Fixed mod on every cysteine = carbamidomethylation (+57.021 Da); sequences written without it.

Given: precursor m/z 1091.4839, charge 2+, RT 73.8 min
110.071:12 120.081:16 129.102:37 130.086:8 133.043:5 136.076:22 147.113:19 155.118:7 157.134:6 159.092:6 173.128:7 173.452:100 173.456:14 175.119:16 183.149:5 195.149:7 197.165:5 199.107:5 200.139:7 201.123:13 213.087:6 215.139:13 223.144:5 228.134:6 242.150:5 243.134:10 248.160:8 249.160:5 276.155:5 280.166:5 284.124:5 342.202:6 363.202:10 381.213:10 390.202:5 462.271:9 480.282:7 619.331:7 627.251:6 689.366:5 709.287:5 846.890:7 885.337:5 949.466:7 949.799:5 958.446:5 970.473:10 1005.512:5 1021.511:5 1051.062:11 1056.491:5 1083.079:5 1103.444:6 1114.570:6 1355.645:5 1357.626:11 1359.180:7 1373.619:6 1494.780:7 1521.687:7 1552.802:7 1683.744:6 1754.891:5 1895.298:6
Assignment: (pyro)-QSGAYHEEAFNEALCMITK [high]
Precursor error: +1.2 ppm
Explained intensity: 26%
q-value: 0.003
Species: Sulfurospirillum multivorans
Observed mass: 2180.953 Da
Stretches of unproven order: Q1-Y5, A9-F10, N11-A13, L14-I17
Marked peaks: 147.113 y1; 248.160 y2; 846.890 y14 2+; 627.251 b6; 885.337 b8; 1103.444 b10; 709.287 b13 2+; 129.102 y1-H2O; 130.086 y1-NH3; 110.071 immonium H; 120.081 immonium F; 133.043 immonium C(cam); 136.076 immonium Y

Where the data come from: Species listed for the study: Sulfurospirillum multivorans and Sulfurospirillum cavolei NBRC 109482. Sample conditions: material: cells; extract: crude extract, short SDS gel cleanup. Proteins were cut into peptides with trypsin. Acquisition details: instrument Orbitrap Fusion, fragmentation HCD.